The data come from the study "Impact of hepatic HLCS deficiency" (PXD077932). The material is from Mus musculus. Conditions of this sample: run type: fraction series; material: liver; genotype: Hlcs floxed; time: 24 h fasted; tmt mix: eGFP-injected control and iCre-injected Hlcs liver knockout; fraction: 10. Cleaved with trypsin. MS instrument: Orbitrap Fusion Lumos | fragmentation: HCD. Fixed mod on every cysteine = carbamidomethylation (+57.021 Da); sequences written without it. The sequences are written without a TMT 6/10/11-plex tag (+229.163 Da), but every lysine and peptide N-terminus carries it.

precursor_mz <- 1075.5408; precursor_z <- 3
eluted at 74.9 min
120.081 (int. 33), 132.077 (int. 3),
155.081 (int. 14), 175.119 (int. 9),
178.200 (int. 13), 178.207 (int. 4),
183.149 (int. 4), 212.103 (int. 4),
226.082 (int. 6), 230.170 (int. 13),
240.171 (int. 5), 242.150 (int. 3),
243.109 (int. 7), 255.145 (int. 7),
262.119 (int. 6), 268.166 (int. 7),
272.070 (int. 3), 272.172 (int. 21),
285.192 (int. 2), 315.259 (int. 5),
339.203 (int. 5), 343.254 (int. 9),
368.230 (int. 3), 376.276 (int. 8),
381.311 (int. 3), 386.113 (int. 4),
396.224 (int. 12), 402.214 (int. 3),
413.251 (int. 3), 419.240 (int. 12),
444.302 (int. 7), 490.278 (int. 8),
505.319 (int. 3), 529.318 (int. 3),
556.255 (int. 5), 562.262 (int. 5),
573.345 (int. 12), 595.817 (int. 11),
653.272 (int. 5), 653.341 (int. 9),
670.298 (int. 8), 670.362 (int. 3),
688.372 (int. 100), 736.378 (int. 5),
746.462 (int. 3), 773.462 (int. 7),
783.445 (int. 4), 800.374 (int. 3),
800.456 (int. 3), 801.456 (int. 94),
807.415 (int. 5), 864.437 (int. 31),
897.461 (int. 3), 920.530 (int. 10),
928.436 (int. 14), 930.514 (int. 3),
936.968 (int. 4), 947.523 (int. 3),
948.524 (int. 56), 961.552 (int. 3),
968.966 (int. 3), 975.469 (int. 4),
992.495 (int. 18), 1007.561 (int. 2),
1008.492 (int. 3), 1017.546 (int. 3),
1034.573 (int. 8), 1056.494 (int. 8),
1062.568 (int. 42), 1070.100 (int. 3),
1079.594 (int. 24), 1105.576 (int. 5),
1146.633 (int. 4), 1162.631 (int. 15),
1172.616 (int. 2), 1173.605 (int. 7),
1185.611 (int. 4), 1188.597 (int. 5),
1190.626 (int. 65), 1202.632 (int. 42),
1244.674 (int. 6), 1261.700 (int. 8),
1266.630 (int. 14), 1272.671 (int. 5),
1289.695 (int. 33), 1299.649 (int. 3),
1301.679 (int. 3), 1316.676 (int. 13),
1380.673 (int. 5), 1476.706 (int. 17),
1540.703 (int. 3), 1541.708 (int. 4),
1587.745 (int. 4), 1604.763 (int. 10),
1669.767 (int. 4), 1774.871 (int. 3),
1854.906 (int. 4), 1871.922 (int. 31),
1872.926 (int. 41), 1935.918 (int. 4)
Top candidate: LTEDLFNQVPGIQCNPLQGAM(+15.99)YAFPR
How sure: firm, 99%
Modified residues: oxidation on M21; Elemental formula: C141[13C]4H223N36[15N]O42S2; Theoretical neutral mass: 3223.5997 Da; Matched intensity: 84%; Protein match: Alanine aminotransferase 2 (Gpt2, Q8BGT5); Protein positions: 418-443; Organism: Mus musculus; Neutral mass: 3223.601 Da; Residues whose order the peaks leave open: P10-Q13, P16-L17, G19-A20
Peak identities:
ion	m/z
imm. F	120.081
int PG	155.081
y1	175.119
int NP	212.103
tag ion	230.170
int IQ	242.150
int NQ	243.109
y2-NH3	255.145
int FN	262.119
int PGI	268.166
y2	272.172
a1	315.259
int PLQ	339.203
b1	343.254
int PGIQ	396.224
y3-NH3	402.214
y3	419.240
b2	444.302
y4	490.278
int PGIQC	556.255
b3	573.345
y5	653.341
int PGIQCN	670.298
b4-H2O	670.362
b4	688.372
y6-CH4SO	736.378
a5	773.462
b5-H2O	783.445
y6	800.374
b5	801.456
y7-CH4SO	807.415
y8-CH4SO	864.437
a6	920.530
y8	928.436
b6-H2O	930.514
b6	948.524
y9-CH4SO	992.495
a7	1034.573
y9	1056.494
b7	1062.568
y10-CH4SO	1105.576
a8	1162.631
b8-H2O	1172.616
b8-NH3	1173.605
b8	1190.626
y11-CH4SO	1202.632
a9	1261.700
y11	1266.630
b9-NH3	1272.671
b9	1289.695
y12-CH4SO	1316.676
y12	1380.673
y13-CH4SO	1476.706
y13	1540.703
y13 isotope	1541.708
y14-CH4SO	1604.763
y16-CH4SO	1774.871
y17-CH4SO	1871.922
y17-CH4SO isotope	1872.926
y17	1935.918